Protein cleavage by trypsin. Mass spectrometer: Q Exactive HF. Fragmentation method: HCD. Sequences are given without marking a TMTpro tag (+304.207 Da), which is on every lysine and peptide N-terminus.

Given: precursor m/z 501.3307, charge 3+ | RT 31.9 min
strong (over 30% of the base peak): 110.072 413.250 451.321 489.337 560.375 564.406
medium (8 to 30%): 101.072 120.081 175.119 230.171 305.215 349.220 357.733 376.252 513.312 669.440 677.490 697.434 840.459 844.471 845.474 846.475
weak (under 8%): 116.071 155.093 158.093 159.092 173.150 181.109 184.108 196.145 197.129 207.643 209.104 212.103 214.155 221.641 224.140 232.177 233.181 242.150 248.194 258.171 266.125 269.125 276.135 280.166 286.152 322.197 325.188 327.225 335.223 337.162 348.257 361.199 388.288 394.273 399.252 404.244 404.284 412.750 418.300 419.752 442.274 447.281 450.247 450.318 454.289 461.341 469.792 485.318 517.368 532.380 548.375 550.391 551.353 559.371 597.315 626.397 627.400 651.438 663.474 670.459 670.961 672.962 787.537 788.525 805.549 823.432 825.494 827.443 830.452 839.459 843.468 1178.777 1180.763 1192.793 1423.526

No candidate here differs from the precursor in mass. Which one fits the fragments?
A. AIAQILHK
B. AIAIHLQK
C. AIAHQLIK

AIAHQLIK, candidate C. Matches among the b and y ions: 4 for A, 4 for B and 12 for C.

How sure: 0.99
Peak identities:
m/z 101.072: Imm-Q
m/z 110.072: Imm-H
m/z 181.109: internal AH-CO
m/z 209.104: internal AH
m/z 214.155: internal QL-CO
m/z 242.150: internal QL
m/z 266.125: internal HQ
m/z 305.215: intact tag
m/z 337.162: internal AHQ
m/z 348.257: a1
m/z 349.220: b4++
m/z 376.252: b1
m/z 404.244: b5-H2O++
m/z 413.250: b5++
m/z 450.247: internal IAHQ
m/z 451.321: y1
m/z 461.341: a2
m/z 469.792: b6++
m/z 489.337: b2
m/z 532.380: a3
m/z 560.375: b3
m/z 564.406: y2
m/z 669.440: a4
m/z 677.490: y3
m/z 697.434: b4
m/z 787.537: y4-H2O
m/z 788.525: y4-NH3
m/z 805.549: y4
m/z 825.494: b5